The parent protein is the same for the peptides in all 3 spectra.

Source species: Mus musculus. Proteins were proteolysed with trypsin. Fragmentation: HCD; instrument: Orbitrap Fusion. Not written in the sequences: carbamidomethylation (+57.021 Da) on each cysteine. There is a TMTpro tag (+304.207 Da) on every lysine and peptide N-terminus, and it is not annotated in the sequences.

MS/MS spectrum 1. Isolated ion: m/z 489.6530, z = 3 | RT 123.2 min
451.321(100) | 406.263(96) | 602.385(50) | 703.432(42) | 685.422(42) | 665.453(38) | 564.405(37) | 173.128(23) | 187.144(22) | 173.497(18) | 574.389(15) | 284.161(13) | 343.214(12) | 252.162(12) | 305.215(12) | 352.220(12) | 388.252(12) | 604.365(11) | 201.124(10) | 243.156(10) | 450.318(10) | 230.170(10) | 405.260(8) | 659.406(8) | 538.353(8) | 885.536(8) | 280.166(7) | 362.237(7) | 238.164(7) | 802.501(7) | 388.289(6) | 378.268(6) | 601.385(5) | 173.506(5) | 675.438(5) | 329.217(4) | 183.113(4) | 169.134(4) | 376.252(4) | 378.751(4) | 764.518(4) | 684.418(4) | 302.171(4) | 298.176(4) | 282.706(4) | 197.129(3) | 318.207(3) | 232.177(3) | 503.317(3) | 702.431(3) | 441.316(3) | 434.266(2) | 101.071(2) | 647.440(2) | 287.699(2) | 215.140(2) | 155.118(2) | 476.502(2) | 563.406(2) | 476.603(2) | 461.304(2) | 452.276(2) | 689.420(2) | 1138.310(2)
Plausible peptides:
#1 TPVTVTLK, 99%
Annotated peaks: y1+ 451.321; b1+ 406.263; b3+ 602.385; b4+ 703.432; b4-H2O+ 685.422; y3+ 665.453; y2+ 564.405; internal VT-CO 173.128; internal TL-CO 187.144; a3+ 574.389; internal TVT-H2O 284.161; tag ion 305.215; internal VT 201.124; b6-H2O+ 885.536; internal PVT-H2O 280.166; b5+ 802.501; a1+ 378.268; a4+ 675.438; internal VT-H2O 183.113; internal PV-CO 169.134; y4+ 764.518; internal TVT 302.171; internal PVT 298.176; y2++ 282.706; internal PV 197.129; b2+ 503.317; y3-H2O+ 647.440; internal TL 215.140

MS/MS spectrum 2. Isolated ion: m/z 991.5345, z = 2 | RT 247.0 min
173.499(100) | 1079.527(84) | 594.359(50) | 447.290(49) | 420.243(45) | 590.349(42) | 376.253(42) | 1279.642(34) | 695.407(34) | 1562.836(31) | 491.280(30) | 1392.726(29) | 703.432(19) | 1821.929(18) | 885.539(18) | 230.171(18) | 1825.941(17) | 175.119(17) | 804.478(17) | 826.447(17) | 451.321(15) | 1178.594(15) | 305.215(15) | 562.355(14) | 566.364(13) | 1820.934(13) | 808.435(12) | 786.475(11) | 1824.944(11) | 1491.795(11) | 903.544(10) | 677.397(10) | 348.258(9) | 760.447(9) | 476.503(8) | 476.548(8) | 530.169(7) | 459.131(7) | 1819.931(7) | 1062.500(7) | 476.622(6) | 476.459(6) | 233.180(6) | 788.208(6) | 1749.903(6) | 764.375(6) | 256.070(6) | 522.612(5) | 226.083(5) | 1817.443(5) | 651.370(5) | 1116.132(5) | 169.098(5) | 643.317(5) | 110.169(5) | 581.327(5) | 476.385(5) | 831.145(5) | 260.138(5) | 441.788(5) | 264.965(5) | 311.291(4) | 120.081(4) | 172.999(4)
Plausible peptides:
#1 DAVITVPAFFNQAER, 99%
Annotated peaks: y9+ 1079.527; b1+ 420.243; b3+ 590.349; y11+ 1279.642; y14+ 1562.836; b2+ 491.280; y12+ 1392.726; b4+ 703.432; b6-H2O+ 885.539; y1+ 175.119; b5+ 804.478; y10+ 1178.594; tag ion 305.215; a3+ 562.355; b5-H2O+ 786.475; y13+ 1491.795; b6+ 903.544; y9-NH3+ 1062.500; y6+ 764.375; internal PA 169.098; Imm-F 120.081

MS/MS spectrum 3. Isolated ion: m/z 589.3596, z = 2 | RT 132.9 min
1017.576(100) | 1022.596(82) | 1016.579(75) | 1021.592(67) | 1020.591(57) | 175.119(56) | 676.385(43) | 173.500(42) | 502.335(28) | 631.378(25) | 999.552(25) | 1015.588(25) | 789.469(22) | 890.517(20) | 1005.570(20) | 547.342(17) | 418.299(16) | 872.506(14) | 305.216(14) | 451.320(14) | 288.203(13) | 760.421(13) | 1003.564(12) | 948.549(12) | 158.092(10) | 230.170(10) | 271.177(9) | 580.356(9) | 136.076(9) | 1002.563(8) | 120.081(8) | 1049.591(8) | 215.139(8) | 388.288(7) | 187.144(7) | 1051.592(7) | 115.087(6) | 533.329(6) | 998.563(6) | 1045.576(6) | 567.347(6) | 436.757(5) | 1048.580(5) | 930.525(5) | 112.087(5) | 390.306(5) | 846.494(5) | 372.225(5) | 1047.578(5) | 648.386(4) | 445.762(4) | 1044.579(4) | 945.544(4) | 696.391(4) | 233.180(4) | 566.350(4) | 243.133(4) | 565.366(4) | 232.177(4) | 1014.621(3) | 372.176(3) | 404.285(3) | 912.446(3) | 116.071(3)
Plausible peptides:
#1 LEELTLR, 99%
Annotated peaks: y1+ 175.119; b3+ 676.385; y4+ 502.335; y5+ 631.378; b4+ 789.469; b5+ 890.517; b2+ 547.342; b1+ 418.299; b5-H2O+ 872.506; tag ion 305.216; y2+ 288.203; y6+ 760.421; y1-NH3+ 158.092; y2-NH3+ 271.177; parent-H2O++ 580.356; Imm-R-NH3 112.087; a1+ 390.306; y3-NH3+ 372.225; a3+ 648.386; internal EEL 372.176

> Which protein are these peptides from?
Hypoxia up-regulated protein 1 (Hyou1, Q9JKR6).

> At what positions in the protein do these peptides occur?
TPVTVTLK (68-75), DAVITVPAFFNQAER (171-185), LEELTLR (723-729).

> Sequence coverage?
The sequence coverage is 30 of 999 residues, equal to 3%.